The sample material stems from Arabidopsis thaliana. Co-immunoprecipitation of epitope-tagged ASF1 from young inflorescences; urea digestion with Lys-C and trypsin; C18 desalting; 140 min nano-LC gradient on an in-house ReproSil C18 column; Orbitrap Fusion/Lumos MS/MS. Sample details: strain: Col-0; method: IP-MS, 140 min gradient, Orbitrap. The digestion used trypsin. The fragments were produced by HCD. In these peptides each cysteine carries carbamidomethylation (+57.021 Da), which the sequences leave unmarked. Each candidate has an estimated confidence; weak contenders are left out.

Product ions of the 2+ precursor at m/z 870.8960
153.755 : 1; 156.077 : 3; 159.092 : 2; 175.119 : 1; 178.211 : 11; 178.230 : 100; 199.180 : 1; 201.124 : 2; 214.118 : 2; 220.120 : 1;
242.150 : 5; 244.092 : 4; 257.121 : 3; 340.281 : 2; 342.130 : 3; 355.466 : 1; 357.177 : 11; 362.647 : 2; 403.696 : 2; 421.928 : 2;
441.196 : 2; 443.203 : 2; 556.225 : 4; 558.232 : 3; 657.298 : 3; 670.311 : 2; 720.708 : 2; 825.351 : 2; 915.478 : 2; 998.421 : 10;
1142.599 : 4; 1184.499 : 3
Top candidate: LQDISWPEDVDWTH (confident)
PTMs: none
Elemental formula: C79H109N19O26
Error: -1.0 ppm
Backbone bonds with an ion: 9 of 13
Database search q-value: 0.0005
Termini: one end was not made by the enzyme
Residues whose order the peaks leave open: L1-Q2, I4-S5, P7-D9
Labelled peaks:
156.077	y1
159.092	W immonium
242.150	b2
257.121	y2
342.130	internal PED
357.177	b3
441.196	internal PEDV
443.203	y3
556.225	internal PEDVD
558.232	y4
657.298	y5
998.421	y8
1184.499	y9